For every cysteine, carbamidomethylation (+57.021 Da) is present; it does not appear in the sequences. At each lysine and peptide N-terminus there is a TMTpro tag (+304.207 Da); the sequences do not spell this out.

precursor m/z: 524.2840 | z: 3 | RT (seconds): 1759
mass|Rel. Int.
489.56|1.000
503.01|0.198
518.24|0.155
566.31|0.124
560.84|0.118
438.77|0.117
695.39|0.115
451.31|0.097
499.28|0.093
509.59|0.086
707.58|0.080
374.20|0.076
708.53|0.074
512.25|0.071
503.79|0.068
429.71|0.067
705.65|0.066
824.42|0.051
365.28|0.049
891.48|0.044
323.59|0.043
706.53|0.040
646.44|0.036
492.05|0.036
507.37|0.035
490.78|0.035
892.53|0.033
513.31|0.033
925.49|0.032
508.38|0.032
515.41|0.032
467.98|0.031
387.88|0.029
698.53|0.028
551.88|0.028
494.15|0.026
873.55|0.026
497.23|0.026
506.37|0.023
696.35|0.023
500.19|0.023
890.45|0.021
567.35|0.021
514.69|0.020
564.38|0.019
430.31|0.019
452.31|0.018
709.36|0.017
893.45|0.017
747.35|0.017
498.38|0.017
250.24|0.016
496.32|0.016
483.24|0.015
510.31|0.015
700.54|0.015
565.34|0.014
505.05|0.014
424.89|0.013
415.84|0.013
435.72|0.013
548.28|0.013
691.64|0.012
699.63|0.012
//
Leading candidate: GHFTEEDK
Match probability: 99%
Mods: only the fixed ones; Monoisotopic mass: 1569.8284 Da; Mass error: +1.1 ppm; Cleavages seen: 6 of 7; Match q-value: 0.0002; Measured neutral mass: 1569.830 Da
Interpreted peaks: {"b6 2+": 503.01, "parent-H2O 3+": 518.24, "y2": 566.31, "b7 2+": 560.84, "b5 2+": 438.77, "y3": 695.39, "y1": 451.31, "b2": 499.28, "b4 2+": 374.20, "y4": 824.42, "b3": 646.44, "y5": 925.49, "y3 iso1": 696.35, "b2 iso1": 500.19, "y2 iso1": 567.35, "y1 iso1": 452.31, "b4": 747.35}

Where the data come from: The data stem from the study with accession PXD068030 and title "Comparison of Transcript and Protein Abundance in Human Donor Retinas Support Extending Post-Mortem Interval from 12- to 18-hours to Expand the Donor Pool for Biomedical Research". This one is from Homo sapiens. Sample details: material: retina (macular punch inferior to fovea); mixed in multiplex: post-mortem interval 12 h and 18 h, 7 donors; fraction: high pH fraction 21% acetonitrile. Digested with trypsin. Peptides were fragmented with CID and the spectra were recorded on Orbitrap Eclipse. Expect fragment mass errors of up to 0.5 m/z.